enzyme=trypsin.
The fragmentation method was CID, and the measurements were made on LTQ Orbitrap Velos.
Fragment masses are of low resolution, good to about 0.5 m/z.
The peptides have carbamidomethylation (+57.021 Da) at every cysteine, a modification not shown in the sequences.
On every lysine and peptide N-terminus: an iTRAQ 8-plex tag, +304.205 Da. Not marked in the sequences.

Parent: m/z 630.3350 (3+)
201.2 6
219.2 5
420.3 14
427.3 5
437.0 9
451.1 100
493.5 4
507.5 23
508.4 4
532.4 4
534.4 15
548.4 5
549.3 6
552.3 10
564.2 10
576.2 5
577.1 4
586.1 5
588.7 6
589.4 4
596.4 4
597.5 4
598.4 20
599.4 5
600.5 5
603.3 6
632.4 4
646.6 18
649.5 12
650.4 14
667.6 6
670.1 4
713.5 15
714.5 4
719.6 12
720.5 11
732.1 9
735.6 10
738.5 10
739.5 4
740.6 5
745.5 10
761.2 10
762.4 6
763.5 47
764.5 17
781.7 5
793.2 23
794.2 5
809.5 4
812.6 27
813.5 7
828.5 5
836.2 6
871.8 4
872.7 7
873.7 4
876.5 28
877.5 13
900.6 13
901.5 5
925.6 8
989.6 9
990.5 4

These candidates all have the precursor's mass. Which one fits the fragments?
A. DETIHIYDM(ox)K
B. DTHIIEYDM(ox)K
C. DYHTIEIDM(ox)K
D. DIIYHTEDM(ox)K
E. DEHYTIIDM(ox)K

Option A, DETIHIYDM(ox)K. Matching the b and y ions to the spectrum gives 16 for A, 10 for B, 11 for C, 9 for D and 10 for E.

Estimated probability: 0.99
Fragment assignments:
- 420.3: b1
- 451.1: b5++
- 507.5: b6++
- 549.3: b2
- 564.2: y6++
- 598.4: y2
- 599.4: y2 M+1
- 632.4: b3-H2O
- 646.6: b8++
- 650.4: b3
- 713.5: y3
- 714.5: y3 M+1
- 735.6: y9++
- 745.5: b4-H2O
- 763.5: b4
- 764.5: b4 M+1
- 876.5: y4
- 877.5: y4 M+1
- 900.6: b5
- 901.5: b5 M+1
- 989.6: y5
- 990.5: y5 M+1